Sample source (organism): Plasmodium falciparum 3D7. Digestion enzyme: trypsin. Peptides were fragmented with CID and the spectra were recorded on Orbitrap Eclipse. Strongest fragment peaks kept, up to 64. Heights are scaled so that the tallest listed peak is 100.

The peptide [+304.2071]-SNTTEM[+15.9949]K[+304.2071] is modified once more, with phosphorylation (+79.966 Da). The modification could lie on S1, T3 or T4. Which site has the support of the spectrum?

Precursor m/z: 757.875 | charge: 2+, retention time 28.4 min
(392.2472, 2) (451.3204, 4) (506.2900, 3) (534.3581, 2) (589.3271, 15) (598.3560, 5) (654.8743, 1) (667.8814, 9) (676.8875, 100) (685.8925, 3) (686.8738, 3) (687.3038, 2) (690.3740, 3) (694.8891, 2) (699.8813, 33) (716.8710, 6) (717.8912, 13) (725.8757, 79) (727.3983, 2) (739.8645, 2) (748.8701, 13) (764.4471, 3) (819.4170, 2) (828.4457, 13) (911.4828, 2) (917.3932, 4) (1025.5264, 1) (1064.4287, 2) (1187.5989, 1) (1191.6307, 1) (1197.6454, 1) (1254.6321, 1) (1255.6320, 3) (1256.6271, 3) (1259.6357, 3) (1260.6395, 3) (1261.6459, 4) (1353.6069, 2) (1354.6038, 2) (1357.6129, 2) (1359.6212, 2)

It is on T3, making the peptide [+304.2071]-SNT[+79.9663]TEM[+15.9949]K[+304.2071]. Looking at b3 at 687.3038 and y4 at 828.4457, the match is with T3, not with T4. Modification at T3 explains b1 at 392.2472 and b2 at 506.2900; modification at S1 does not.

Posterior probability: 99%
Peak identities: [(725.8757, "precursor-CH4SO²⁺"), (589.3271, "b3-H3PO4"), (828.4457, "y4"), (748.8701, "precursor-H2O²⁺"), (598.3560, "y2"), (451.3204, "y1"), (917.3932, "b5"), (764.4471, "y4-CH4SO"), (506.2900, "b2"), (690.3740, "b4-H3PO4"), (727.3983, "y3"), (819.4170, "b5-H3PO4"), (534.3581, "y2-CH4SO"), (911.4828, "y5-H3PO4"), (392.2472, "b1"), (687.3038, "b3"), (1064.4287, "b6"), (1025.5264, "y6-H3PO4")]